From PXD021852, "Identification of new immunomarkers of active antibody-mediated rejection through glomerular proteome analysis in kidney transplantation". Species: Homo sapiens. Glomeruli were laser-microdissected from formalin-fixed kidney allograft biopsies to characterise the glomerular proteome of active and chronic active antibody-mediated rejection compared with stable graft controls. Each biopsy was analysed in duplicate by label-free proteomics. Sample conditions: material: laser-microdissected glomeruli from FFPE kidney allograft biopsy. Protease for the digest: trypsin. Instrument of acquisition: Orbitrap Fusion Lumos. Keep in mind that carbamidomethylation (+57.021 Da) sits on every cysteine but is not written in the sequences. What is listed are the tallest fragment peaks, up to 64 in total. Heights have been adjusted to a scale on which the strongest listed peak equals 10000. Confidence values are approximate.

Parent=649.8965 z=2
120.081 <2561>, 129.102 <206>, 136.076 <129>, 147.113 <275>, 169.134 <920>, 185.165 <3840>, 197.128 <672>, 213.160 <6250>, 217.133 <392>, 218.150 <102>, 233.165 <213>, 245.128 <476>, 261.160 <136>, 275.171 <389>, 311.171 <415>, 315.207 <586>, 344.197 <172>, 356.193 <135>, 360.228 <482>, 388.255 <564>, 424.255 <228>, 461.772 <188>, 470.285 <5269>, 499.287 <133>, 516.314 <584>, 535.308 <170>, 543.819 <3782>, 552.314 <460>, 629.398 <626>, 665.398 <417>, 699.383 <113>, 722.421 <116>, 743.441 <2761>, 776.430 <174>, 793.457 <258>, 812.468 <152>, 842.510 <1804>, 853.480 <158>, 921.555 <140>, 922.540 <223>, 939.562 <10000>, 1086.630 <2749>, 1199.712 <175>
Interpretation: VLFPVNLQLGAK (0.99)
PTMs: none | Calculated mass: 1297.7758 Da | Explained intensity: 98% | Bonds covered: 11 of 11 | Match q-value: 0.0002
Peak labels:
120.081 <2561> "imm. F", 129.102 <206> "y_1-H2O", 136.076 <129> "unknown", 147.113 <275> "y_1", 169.134 <920> "internal PV-CO", 185.165 <3840> "a_2", 197.128 <672> "internal PV", 213.160 <6250> "b_2", 217.133 <392> "internal FP-CO", 218.150 <102> "y_2", 233.165 <213> "internal LF-CO", 245.128 <476> "internal FP", 261.160 <136> "internal LF", 275.171 <389> "y_3", 311.171 <415> "internal PVN", 315.207 <586> "y_6^2", 344.197 <172> "internal FPV", 356.193 <135> "internal NLQ", 360.228 <482> "b_3", 388.255 <564> "y_4", 424.255 <228> "internal PVNL", 461.772 <188> "y_9-NH3^2", 470.285 <5269> "y_9^2", 499.287 <133> "y_5-NH3", 516.314 <584> "y_5", 535.308 <170> "y_10-NH3^2", 543.819 <3782> "y_10^2", 552.314 <460> "internal PVNLQ", 629.398 <626> "y_6", 665.398 <417> "internal PVNLQL", 699.383 <113> "unknown", 722.421 <116> "unknown", 743.441 <2761> "y_7", 776.430 <174> "unknown", 793.457 <258> "unknown", 812.468 <152> "unknown", 842.510 <1804> "y_8", 853.480 <158> "unknown", 921.555 <140> "unknown", 922.540 <223> "y_9-NH3", 939.562 <10000> "y_9", 1086.630 <2749> "y_10", 1199.712 <175> "y_11"